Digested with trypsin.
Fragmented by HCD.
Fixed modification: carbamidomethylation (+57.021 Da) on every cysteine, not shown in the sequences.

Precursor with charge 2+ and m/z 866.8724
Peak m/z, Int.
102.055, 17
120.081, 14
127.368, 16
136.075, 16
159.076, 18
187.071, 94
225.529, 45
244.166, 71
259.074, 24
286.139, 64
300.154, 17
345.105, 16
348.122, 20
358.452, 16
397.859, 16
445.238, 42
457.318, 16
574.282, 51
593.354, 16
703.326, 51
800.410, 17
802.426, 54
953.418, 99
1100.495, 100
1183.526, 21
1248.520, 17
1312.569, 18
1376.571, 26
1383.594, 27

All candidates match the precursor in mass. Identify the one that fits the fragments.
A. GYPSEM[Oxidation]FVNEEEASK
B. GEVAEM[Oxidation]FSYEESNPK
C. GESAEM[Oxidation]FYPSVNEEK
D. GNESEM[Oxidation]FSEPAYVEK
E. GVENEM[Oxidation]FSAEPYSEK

Best fit: B

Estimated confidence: confident, 99%
What each peak is: y9 1100.495, y8 953.418, b2 187.071, y2 244.166, b3 286.139, y5 574.282, y6 703.326, y4 445.238, y11 1376.571, y10-CH4SO 1183.526, AEM[Oxidation] internal 348.122, a2 159.076, y11-CH4SO 1312.569, imm(E) 102.055, EVA internal 300.154, imm(Y) 136.075, imm(F) 120.081